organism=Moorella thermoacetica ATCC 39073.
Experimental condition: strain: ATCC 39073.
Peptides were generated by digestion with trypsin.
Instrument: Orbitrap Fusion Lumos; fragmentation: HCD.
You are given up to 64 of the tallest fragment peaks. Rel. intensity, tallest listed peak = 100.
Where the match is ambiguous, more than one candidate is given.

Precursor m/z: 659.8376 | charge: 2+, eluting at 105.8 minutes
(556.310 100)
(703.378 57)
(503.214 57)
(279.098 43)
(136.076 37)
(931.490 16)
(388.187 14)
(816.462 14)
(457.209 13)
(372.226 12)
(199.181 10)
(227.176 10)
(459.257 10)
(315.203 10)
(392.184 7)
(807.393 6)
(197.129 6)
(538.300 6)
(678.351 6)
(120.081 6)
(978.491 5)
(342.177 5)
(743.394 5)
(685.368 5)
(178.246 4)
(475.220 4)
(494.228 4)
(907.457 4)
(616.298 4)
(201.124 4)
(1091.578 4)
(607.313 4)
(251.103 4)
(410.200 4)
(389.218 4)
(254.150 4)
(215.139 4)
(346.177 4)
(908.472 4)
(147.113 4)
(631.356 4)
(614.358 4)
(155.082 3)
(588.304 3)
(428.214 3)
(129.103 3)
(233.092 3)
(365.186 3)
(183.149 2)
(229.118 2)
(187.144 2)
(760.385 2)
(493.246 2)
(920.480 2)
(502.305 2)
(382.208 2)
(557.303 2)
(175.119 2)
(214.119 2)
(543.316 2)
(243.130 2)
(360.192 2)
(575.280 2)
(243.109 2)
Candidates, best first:
#1 [Gln->pyro-Glu]-QIYDLFPSGPAK (0.99)
Calculated mass: 1317.6605 Da | Precursor error: +0.1 ppm | Protein match: DsrC-like protein (Moth_1632, Q2RI05) | Protein's organism: Moorella thermoacetica
Fragment assignments:
| m/z | ion |
|---|---|
| 120.081 | Imm-F |
| 129.103 | y1-18 |
| 136.076 | Imm-Y |
| 147.113 | y1 |
| 155.082 | GP internal |
| 197.129 | a2 |
| 201.124 | y2-17 |
| 229.118 | DL internal |
| 251.103 | YD-28 internal |
| 279.098 | YD internal |
| 315.203 | y3 |
| 360.192 | a3 |
| 372.226 | y4 |
| 388.187 | b3 |
| 392.184 | IYD internal |
| 459.257 | y5 |
| 475.220 | a4 |
| 503.214 | b4 |
| 538.300 | y6-18 |
| 556.310 | y6 |
| 588.304 | a5 |
| 616.298 | b5 |
| 685.368 | y7-18 |
| 703.378 | y7 |
| 816.462 | y8 |
| 931.490 | y9 |